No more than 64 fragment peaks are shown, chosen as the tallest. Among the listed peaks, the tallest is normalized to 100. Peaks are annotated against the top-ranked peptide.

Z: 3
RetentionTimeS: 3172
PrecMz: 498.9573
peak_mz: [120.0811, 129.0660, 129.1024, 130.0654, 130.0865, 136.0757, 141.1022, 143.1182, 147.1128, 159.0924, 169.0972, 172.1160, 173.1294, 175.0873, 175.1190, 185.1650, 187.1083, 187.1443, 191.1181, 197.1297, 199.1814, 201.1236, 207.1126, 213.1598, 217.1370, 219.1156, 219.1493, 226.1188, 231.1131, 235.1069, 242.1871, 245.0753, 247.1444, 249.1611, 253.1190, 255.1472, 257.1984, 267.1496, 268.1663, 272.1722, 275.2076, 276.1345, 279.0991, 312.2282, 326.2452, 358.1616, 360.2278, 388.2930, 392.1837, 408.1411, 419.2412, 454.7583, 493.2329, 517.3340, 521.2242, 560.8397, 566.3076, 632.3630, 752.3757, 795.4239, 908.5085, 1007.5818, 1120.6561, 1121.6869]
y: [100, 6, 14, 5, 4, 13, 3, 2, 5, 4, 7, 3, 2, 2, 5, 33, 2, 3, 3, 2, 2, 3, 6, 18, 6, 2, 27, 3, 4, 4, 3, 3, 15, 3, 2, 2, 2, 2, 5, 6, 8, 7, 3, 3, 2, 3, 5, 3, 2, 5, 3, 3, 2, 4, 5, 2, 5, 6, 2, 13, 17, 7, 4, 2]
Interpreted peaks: imm(F) 120.0811 | b2 129.0660 | y1-H2O 129.1024 | y1-NH3 130.0865 | imm(Y) 136.0757 | y1 147.1128 | VL-CO internal 185.1650 | VL internal 213.1598 | FV-CO internal 219.1493 | IK internal 242.1871 | DE internal 245.0753 | FV internal 247.1444 | y2-H2O 257.1984 | y2 275.2076 | b3 276.1345 | YD internal 279.0991 | VLV internal 312.2282 | LVL internal 326.2452 | DEI internal 358.1616 | FVL internal 360.2278 | y3 388.2930 | LYD internal 392.1837 | YDE internal 408.1411 | y7^2 454.7583 | y4 517.3340 | LYDE internal 521.2242 | y9^2 560.8397 | y5 632.3630 | y6 795.4239 | y7 908.5085 | y8 1007.5818 | y9 1120.6561
Best candidate: GAFVLVLYDEIKK (0.99)
Modified residues: none; Chemical formula: C72H115N15O19; Precursor error: +0.5 ppm; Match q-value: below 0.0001; Neutral mass: 1493.850 Da

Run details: Sample: Mus musculus. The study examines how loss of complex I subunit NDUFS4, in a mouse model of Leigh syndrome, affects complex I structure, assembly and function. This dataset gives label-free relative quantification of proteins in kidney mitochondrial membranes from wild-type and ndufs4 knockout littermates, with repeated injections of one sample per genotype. The sample: material: kidney mitochondrial membranes; genotype: wild type; health: healthy; time: age 4-5 weeks. The proteins were cleaved with trypsin. Acquired on Q Exactive HF with HCD.